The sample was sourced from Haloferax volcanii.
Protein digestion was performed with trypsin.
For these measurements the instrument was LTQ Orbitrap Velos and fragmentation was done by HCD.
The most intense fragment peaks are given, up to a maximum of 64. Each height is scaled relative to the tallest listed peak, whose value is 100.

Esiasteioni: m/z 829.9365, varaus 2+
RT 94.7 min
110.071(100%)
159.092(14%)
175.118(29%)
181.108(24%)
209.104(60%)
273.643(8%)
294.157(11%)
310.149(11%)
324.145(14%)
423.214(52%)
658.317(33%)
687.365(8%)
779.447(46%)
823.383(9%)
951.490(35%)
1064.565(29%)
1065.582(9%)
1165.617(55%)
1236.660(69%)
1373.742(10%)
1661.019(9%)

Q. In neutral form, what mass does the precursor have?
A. Applying (m/z − 1.00728) × 2 yields 1657.858 Da.

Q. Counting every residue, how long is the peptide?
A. It has 14 residues.

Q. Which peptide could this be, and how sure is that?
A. {"VWHATLGDIQSYLR": "99%"}

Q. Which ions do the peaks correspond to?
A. {"110.071": "immonium H", "1236.660": "y11", "209.104": "internal HA", "1165.617": "y10", "423.214": "b3", "779.447": "y6", "951.490": "y8", "1064.565": "y9", "175.118": "y1", "181.108": "internal HA-CO", "324.145": "internal WH", "159.092": "immonium W", "310.149": "internal HAT", "1373.742": "y12", "687.365": "y12²⁺"}

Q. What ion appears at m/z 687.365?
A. The signal at m/z 687.365 corresponds to y12²⁺, namely the last 12 residues (HATLGDIQSYLR), charge 2+.

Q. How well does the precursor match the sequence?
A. Calculated m/z: 829.9361; error: +0.5 ppm.